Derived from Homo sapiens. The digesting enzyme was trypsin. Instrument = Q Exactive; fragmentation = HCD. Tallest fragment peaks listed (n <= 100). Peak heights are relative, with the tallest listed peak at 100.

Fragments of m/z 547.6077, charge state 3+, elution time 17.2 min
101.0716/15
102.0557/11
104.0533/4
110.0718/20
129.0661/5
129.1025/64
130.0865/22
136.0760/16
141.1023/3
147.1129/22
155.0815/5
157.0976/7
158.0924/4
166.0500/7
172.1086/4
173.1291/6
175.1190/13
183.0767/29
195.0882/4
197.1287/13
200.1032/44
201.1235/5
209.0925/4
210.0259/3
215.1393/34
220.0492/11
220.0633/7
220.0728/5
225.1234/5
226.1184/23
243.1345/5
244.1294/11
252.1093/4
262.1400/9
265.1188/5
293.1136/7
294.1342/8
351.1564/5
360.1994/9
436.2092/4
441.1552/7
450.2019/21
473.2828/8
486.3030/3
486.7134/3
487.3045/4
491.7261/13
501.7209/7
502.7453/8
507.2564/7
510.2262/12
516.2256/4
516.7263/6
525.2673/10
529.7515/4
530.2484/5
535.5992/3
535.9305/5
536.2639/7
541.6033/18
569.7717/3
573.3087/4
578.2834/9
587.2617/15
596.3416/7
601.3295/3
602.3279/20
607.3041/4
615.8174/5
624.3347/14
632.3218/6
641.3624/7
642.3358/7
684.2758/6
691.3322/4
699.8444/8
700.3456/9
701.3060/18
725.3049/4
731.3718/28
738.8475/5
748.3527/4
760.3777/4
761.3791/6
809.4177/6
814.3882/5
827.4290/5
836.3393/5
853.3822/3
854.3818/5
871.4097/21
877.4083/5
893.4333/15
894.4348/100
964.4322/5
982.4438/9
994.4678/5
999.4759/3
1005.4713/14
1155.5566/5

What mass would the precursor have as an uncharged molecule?
Evaluating 3 × (m/z − 1.00728) gives 1639.801 Da.

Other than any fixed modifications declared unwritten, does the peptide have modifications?
No.

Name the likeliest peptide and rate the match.
ELDKGVQGLNHGMDK 99%

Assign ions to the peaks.
147.1129 [y1 +K], 262.1400 [y2 +D], 450.2019 [y4 +GM], 587.2617 [y5 +H], 294.1342 [y5++], 701.3060 [y6 +N], 351.1564 [y6++], 814.3882 [y7 +L], 871.4097 [y8 +G], 436.2092 [y8++], 999.4759 [y9 +Q], 1155.5566 [y11 +GV], 578.2834 [y11++], 699.8444 [y13++ +DK], 243.1345 [b2 +EL], 827.4290 [b8], 129.1025 [y1-H2O], 130.0865 [y1-NH3], 244.1294 [y2-H2O], 684.2758 [y6-NH3], 854.3818 [y8-NH3], 982.4438 [y9-NH3], 491.7261 [y9-NH3++], 569.7717 [y11-NH3++], 691.3322 [y13-NH3++], 225.1234 [b2-H2O], 525.2673 [b5-H2O], 624.3347 [b6-H2O], 809.4177 [b8-H2O], 615.8174 [b12-H2O++], 738.8475 [b14-H2O++], 102.0557 [a1], 215.1393 [a2], 541.6033 [prec-H2O+++], 441.1552 [HGMD internal], 101.0716 [imm Q], 104.0533 [imm M], 110.0718 [imm H], 700.3456 [y13++ iso1]
Further peaks fit a co-eluting peptide: AQYEEIANR/2 at m/z 547.27, with 175.1190 [y1], 200.1032 [b2], 360.1994 [y3], 473.2828 [y4], 602.3279 [y5], 731.3718 [y6], 894.4348 [y7]